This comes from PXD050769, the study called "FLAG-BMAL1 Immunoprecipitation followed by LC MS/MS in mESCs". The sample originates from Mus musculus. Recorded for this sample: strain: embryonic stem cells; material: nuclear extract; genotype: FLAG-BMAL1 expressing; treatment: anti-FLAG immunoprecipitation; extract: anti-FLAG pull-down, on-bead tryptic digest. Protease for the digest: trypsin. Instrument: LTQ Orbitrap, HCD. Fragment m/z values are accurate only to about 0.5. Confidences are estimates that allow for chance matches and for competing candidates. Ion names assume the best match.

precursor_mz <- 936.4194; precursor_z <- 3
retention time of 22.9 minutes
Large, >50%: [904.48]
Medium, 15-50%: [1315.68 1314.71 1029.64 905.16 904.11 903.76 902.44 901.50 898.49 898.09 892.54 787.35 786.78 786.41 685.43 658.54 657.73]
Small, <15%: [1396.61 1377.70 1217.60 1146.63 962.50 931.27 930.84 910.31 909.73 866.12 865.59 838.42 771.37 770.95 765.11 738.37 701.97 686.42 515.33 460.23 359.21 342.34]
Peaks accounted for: 359.21: y3; 460.23: y4; 685.43: y6; 786.41: y7; 901.50: y8; 1029.64: y9; 515.33: y9^2+; 1217.60: y11; 1314.71: y12; 770.95: y22^3+; 898.09: y26^3+; 838.42: b8; 1146.63: y22-H2O^2+; 962.50: b20-H3PO4^2+; 657.73: y19^3+ or y12^2+; 738.37: b15-H2O^2+ or y21^3+; 903.76: precursor-H3PO4^3+; 930.84: precursor-H2O^3+; 686.42: y6 isotope; 902.44: y8 isotope; 1315.68: y12 isotope
Peptide: DGSGT[Phospho]PSRHSLSGSSPGMKDTPQTPSR
Match probability: 35%
Alternatives: DGSGTPSRHSLSGSS[Phospho]PGMKDTPQTPSR (20%); DGS[Phospho]GTPSRHSLSGSSPGMKDTPQTPSR (15%)